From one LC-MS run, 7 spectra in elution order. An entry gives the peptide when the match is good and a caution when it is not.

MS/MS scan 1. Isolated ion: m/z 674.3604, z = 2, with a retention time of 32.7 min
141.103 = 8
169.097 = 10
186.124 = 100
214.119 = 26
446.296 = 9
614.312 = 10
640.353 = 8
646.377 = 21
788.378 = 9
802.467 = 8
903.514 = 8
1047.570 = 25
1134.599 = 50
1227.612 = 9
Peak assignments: 186.124 (a2), 214.119 (b2), 446.296 (y4), 646.377 (y6), 802.467 (y7), 903.514 (y8), 1047.570 (y10), 1134.599 (y11)
Best candidate: NVSGSTK[Formyl]AEVTVK 0.90
Matched intensity: 82% | Taxon: Mus musculus | Neutral mass: 1346.706 Da | Order not fixed by the main ion series: N1-V2, G4-S5, A8-E9, V10-K13

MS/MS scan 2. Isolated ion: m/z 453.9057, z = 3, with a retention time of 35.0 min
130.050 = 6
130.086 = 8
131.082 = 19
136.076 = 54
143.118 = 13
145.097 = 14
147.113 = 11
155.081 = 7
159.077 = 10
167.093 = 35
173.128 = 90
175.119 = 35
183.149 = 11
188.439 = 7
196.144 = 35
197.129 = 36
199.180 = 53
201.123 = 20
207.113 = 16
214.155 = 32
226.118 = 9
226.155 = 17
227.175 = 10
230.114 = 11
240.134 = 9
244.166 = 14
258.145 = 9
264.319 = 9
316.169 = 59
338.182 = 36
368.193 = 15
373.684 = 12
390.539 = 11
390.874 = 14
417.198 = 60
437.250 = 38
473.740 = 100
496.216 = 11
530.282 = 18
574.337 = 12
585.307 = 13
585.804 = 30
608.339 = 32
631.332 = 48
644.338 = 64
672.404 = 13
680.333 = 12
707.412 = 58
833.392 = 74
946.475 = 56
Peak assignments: 136.076 (imm(Y)), 145.097 (a2), 155.081 (b2-H2O), 173.128 (internal-LS-CO), 175.119 (y1), 199.180 (internal-IL-CO), 201.123 (internal-LS), 227.175 (internal-IL), 230.114 (internal-TQ), 316.169 (y4++), 338.182 (y2), 373.684 (y5++), 417.198 (y6++), 437.250 (y3), 473.740 (y7++), 496.216 (internal-SDH[Carbamidomethyl]V), 530.282 (y8++), 585.307 (y9-H2O++), 585.804 (y9-NH3++), 631.332 (y4), 833.392 (y6), 946.475 (y7)
Best candidate: ATQILSDH[Carbamidomethyl]VYR 0.90
Matched intensity: 61% | Taxon: Mus musculus | Neutral mass: 1358.695 Da | Order not fixed by the main ion series: A1-Q3

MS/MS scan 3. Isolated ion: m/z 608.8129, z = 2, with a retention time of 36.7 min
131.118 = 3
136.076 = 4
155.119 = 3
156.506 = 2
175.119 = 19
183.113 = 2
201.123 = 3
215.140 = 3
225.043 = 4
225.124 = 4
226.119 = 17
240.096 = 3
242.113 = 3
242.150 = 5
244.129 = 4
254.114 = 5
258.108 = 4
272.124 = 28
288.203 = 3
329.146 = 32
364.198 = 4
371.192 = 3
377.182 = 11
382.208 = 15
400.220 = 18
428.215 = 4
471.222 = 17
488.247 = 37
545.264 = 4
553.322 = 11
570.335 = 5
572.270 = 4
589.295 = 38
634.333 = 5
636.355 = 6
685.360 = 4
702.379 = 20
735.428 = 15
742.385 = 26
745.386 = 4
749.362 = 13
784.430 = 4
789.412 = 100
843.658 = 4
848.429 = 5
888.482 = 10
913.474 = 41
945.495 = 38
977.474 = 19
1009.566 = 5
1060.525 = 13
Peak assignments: 175.119 (y1), 183.113 (internal-SI-H2O), 201.123 (internal-SI), 215.140 (internal-IT), 244.129 (a2), 254.114 (b2-H2O), 272.124 (b2), 329.146 (b3), 400.220 (a4), 428.215 (b4), 471.222 (y4-NH3), 488.247 (y4), 572.270 (y5-NH3), 589.295 (y5), 702.379 (y6), 789.412 (y7), 888.482 (y8), 945.495 (y9), 1060.525 (y10)
Best candidate: K[Formyl]DGVSITPSER 0.85 / [Formyl]-KDGVSITPSER 0.05
The fragments leave the site open.
Matched intensity: 61% | Taxon: Mus musculus | Neutral mass: 1215.611 Da | Order not fixed by the main ion series: P8-E10

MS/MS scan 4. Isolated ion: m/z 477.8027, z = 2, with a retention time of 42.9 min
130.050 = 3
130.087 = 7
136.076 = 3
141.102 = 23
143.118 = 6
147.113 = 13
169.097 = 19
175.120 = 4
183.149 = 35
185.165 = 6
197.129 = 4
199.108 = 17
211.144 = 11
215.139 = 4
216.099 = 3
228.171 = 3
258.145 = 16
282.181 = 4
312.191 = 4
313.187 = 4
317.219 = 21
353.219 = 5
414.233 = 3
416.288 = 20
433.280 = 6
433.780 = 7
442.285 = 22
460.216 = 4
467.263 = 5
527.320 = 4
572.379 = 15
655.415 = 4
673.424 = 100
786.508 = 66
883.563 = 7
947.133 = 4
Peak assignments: 130.087 (y1-NH3), 141.102 (a2), 147.113 (y1), 169.097 (b2), 183.149 (internal-PI-CO), 197.129 (internal-IT-H2O), 211.144 (internal-PI), 215.139 (internal-IT), 258.145 (internal-TK[Formyl]), 282.181 (b3), 312.191 (internal-PIT), 313.187 (internal-K[Formyl]VG), 317.219 (y3), 414.233 (internal-TK[Formyl]VG), 416.288 (y4), 433.280 (y8-H2O++), 433.780 (y8-H2O++ isotope), 442.285 (y8++), 572.379 (y5), 655.415 (y6-H2O), 673.424 (y6), 786.508 (y7), 883.563 (y8)
Best candidate: APITK[Formyl]VGLK 0.90
Matched intensity: 86% | Taxon: Mus musculus | Neutral mass: 953.591 Da | Order not fixed by the main ion series: G7-L8

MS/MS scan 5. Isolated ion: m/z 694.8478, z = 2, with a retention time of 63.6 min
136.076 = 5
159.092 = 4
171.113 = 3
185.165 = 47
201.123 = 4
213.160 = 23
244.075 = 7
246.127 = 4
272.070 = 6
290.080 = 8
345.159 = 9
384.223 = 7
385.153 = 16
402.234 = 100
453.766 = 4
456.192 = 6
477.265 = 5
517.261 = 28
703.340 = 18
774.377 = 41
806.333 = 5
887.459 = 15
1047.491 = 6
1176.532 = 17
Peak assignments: 159.092 (imm(W)), 185.165 (a2), 213.160 (b2), 272.070 (internal-EC[Carbamidomethyl]-H2O), 290.080 (internal-EC[Carbamidomethyl]), 345.159 (internal-C[Carbamidomethyl]LA), 384.223 (y4-H2O), 402.234 (y4), 517.261 (y5), 703.340 (y6), 774.377 (y7), 887.459 (y8), 1047.491 (y9), 1176.532 (y10)
Best candidate: IVEC[Carbamidomethyl]LAWDPTGK 0.99
Matched intensity: 84% | Taxon: Mus musculus | Neutral mass: 1387.681 Da | Order not fixed by the main ion series: I1-V2, P9-K12

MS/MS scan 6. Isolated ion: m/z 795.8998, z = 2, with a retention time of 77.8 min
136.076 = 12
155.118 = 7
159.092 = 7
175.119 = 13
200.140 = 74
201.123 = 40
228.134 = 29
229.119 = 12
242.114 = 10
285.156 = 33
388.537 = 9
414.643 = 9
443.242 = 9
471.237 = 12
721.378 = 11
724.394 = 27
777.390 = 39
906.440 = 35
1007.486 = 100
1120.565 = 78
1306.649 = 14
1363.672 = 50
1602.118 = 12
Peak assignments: 159.092 (imm(W)), 175.119 (y1), 200.140 (a2), 201.123 (internal-VE-CO), 228.134 (b2), 229.119 (internal-VE), 285.156 (b3), 443.242 (a4), 471.237 (b4), 777.390 (y7), 906.440 (y8), 1007.486 (y9), 1120.565 (y10), 1306.649 (y11), 1363.672 (y12)
Best candidate: [Carbamidomethyl]-GIGWLTEGSVEVMR 0.60
Neutral mass: 1589.785 Da

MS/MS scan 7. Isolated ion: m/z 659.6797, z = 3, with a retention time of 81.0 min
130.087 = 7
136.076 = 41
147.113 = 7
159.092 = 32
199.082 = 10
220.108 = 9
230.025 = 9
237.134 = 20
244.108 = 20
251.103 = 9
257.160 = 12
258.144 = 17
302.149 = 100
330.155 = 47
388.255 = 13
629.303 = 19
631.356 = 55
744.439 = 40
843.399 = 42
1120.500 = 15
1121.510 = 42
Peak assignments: 130.087 (y1-NH3), 136.076 (imm(Y)), 147.113 (y1), 159.092 (imm(W)), 237.134 (b2), 244.108 (internal-GW), 257.160 (y2-H2O), 258.144 (y2-NH3), 388.255 (y3), 629.303 (b6), 631.356 (y5), 744.439 (y6), 843.399 (b8), 1120.500 (b10)
Best candidate: VHYAGTVDYNILGWLQK 0.99
Matched intensity: 60% | Taxon: Mus musculus | Neutral mass: 1976.017 Da | Order not fixed by the main ion series: V1-H2, Y3-T6, V7-D8, Y9-N10, G13-W14, L15-Q16

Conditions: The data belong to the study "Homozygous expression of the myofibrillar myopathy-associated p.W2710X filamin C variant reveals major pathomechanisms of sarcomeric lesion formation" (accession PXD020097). The sample was taken from Mus musculus. The sample: material: soleus muscle fiber sarcoplasm, laser-microdissected; extract: tryptic digest. enzyme=trypsin. Data were collected on Q Exactive.